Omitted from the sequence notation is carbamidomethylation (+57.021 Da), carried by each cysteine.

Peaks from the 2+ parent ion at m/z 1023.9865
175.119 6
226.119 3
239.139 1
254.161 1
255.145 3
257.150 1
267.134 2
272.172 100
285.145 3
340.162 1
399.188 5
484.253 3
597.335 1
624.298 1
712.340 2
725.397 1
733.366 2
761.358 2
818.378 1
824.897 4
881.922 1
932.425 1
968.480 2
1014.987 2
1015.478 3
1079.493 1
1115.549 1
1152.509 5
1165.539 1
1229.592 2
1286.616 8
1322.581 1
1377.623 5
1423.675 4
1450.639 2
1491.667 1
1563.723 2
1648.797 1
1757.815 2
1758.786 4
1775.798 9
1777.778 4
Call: (ac)-LENPQHGNFNEQLPDPR
Est. probability: 0.85
Mass error: +1.4 ppm | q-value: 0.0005 | Observed mass: 2045.958 Da
Peaks accounted for:
- y2, 272.17
- b15, 1775.80
- y11, 1286.62
- y1, 175.12
- b3, 399.19
- y12, 1423.68
- b15-NH3, 1758.79
- y14²⁺, 824.90
- b2, 285.15
- precursor-NH3²⁺, 1015.48
- y2-NH3, 255.15
- y4, 484.25
- int(PQ), 226.12
- b6, 761.36
- b13, 1563.72
- b2-H2O, 267.13
- precursor-H2O²⁺, 1014.99
- y12²⁺, 712.34
- b12, 1450.64
- a6, 733.37
- y8, 968.48
- y10, 1229.59
- a2, 257.15
- y14, 1648.80
- b11, 1322.58
- y2-H2O, 254.16
- y5, 597.34
- int(NPQ), 340.16
- y9, 1115.55
- b5, 624.30
- b7, 818.38
- y6, 725.40
- b8, 932.43
- y15²⁺, 881.92
- b9, 1079.49

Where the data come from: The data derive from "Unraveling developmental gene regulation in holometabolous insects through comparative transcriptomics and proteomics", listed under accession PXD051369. Derived from Bombyx mori. Sample conditions: material: whole animal; time: egg, freshly laid (white); stage: egg. Protein digestion was performed with trypsin. MS instrument: Orbitrap Exploris 480 | fragmentation: HCD.